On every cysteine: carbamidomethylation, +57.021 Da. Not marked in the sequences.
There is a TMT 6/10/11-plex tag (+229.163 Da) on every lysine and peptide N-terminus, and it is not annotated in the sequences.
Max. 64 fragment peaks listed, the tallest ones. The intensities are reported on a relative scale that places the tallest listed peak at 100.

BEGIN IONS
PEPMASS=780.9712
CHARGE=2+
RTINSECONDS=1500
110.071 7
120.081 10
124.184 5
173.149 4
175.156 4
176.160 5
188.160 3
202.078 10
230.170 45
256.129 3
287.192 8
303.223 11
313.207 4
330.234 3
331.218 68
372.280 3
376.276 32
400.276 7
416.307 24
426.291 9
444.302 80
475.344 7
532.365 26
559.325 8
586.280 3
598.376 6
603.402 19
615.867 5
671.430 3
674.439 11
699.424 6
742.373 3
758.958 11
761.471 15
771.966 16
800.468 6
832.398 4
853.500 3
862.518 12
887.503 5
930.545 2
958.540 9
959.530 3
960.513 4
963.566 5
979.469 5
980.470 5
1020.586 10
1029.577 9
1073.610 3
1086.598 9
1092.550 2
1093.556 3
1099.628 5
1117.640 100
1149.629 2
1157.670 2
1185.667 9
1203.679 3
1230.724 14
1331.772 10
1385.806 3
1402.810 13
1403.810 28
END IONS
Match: TLPGTTSAAGVK
Estimated confidence: 0.99
Molecular formula: C63[13C]8H123N15[15N]2O21
Theoretical neutral mass: 1559.9289 Da
Matched intensity: 77%
Bond coverage: 11 of 11
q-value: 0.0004
Precursor neutral mass: 1559.928 Da
What each peak is:
y10	1117.64
b2	444.30
b1	331.22
whole tag	230.17
y1	376.28
y3	532.37
a2	416.31
y4	603.40
parent-H2O(2+)	771.97
y6	761.47
y11	1230.72
y7	862.52
a1	303.22
y5	674.44
y9	1020.59
b2-H2O	426.29
b10	1086.60
b8	958.54
b9	1029.58
b11	1185.67
y10(2+)	559.33
y2	475.34
b5	699.42
b4	598.38
b6	800.47
y11(2+)	615.87
b7	887.50
y10-H2O	1099.63
y8	963.57
a5	671.43
internal-PGT	256.13
a11	1157.67
a8	930.55

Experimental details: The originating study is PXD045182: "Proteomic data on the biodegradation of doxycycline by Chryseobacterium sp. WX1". Sample species: Chryseobacterium sp. P567. The sample: strain: WX1; material: cells; time: 24 h; medium: doxycycline degradation medium. Protease used: trypsin. Instrument: Orbitrap Exploris 480, HCD.